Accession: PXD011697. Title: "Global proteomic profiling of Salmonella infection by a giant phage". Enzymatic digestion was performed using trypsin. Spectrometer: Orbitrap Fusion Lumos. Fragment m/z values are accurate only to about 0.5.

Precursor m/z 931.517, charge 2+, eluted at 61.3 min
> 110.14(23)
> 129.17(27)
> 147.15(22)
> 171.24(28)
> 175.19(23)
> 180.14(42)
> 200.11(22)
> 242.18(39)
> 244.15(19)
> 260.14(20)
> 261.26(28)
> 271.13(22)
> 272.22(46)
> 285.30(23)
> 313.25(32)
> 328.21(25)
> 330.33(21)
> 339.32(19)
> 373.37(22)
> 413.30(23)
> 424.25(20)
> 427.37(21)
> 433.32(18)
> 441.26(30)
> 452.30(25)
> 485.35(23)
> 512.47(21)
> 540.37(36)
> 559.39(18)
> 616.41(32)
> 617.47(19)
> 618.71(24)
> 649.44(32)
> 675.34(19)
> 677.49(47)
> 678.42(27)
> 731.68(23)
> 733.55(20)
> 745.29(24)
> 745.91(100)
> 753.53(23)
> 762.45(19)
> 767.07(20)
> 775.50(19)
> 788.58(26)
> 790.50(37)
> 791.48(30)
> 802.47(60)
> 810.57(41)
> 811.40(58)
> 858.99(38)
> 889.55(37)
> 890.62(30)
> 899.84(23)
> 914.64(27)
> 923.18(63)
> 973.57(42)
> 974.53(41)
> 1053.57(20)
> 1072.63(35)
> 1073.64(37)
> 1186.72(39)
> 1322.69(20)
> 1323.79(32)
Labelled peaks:
147.15,y1
260.14,y2
373.37,y3
559.39,y5
616.41,y6
753.53,y7
810.57,y8
973.57,y9
1072.63,y10
1322.69,y12
775.50,y14²⁺
811.40,y15²⁺
171.24,b2
242.18,b3
313.25,b4
441.26,b5
540.37,b6
677.49,b7
790.50,b8
889.55,b9
129.17,y1-H2O
485.35,y4-NH3
424.25,b5-NH3
285.30,a4
413.30,a5
649.44,a7
762.45,a8
110.14,H immonium
678.42,b7 M+1
Leading candidate: LGAAQVHLVYGHGGELLK
P(correct): 99%
Alternative assignments: none found
Theoretical neutral mass: 1861.0210 Da
Matched intensity: 45%
Backbone bonds with an ion: 15 of 17
Neutral mass: 1861.019 Da